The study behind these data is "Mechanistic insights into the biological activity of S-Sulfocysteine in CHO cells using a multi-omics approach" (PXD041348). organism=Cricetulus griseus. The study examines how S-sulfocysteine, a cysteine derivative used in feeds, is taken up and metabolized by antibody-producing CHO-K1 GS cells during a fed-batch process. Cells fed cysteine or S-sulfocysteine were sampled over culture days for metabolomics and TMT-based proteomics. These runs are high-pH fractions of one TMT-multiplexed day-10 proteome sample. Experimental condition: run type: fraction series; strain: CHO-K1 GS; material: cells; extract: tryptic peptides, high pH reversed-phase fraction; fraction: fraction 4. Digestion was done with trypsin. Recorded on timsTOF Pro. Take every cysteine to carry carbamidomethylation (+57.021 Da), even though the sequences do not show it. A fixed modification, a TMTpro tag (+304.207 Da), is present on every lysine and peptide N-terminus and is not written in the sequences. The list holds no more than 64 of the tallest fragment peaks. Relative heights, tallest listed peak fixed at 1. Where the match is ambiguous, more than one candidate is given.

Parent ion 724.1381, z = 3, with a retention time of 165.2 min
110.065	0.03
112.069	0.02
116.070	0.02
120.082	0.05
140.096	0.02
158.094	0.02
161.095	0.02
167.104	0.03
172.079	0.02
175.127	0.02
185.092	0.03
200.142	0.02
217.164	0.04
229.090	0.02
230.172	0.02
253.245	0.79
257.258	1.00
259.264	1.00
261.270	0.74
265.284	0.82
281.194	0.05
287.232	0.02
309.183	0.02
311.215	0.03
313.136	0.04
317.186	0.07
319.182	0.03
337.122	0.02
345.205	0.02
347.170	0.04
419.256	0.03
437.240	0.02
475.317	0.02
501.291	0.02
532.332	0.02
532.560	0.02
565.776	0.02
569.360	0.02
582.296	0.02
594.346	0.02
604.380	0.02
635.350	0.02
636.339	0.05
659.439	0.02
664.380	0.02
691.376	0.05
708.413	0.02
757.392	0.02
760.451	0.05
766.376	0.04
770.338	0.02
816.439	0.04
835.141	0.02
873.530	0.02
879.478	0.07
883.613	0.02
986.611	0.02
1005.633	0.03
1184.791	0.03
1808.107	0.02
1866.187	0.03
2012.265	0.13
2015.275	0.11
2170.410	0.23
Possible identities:
  NILDIITSLKK (0.90)
Elemental formula: C81[13C]21H179N17[15N]6O26; Calculated monoisotopic mass: 2169.3918 Da; Cleavages seen: 6 of 10; Neutral mass: 2169.392 Da; Stretches of unproven order: L3-D4, T7-L9
Ion assignments:
mz,ion
760.451,b4+
419.256,b1+
1184.791,y5+
873.530,b5+
883.613,y2+
532.332,b2+
986.611,b6+